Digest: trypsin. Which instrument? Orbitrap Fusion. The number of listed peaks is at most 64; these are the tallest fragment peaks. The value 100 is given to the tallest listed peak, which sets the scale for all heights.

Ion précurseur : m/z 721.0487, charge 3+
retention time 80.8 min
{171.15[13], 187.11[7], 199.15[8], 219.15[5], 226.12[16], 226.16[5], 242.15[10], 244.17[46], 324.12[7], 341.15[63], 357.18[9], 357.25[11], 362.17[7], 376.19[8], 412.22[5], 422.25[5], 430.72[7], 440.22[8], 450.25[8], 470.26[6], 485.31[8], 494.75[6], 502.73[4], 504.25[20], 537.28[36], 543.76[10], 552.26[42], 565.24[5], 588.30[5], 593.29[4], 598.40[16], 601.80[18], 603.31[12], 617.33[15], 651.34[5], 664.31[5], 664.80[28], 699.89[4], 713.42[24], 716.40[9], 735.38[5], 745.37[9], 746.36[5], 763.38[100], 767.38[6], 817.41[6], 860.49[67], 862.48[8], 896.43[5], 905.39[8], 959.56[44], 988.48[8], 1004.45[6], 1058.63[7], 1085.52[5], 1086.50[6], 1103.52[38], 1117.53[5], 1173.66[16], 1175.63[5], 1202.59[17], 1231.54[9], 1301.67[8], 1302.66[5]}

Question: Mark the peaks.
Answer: y2+ at 244.17 | y3+ at 357.25 | y4+ at 485.31 | y5+ at 598.40 | y6+ at 713.42 | y7+ at 860.49 | y8+ at 959.56 | y9+ at 1058.63 | y10+ at 1173.66 | y12++ at 699.89 | b2+ at 199.15 | b4+ at 450.25 | b5+ at 537.28 | b7+ at 763.38 | b8++ at 430.72 | b9++ at 494.75 | b10+ at 1103.52 | b10++ at 552.26 | b11+ at 1202.59 | b11++ at 601.80 | b12++ at 651.34 | y2-H2O+ at 226.16 | b7-H2O+ at 745.37 | b10-NH3+ at 1086.50 | b10-NH3++ at 543.76 | b11-NH3++ at 593.29 | a2+ at 171.15 | a4+ at 422.25 | a7+ at 735.38 | internal-PQ at 226.12 | internal-IQ at 242.15 | internal-PQD at 341.15 | internal-DIQ at 357.18 | internal-VFD at 362.17 | internal-FDI at 376.19 | internal-PQDV at 440.22 | internal-DIQI at 470.26 | internal-FDIQ at 504.25

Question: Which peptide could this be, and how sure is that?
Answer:
1. VVNHSPEPQDVVFDIQIPK - very strong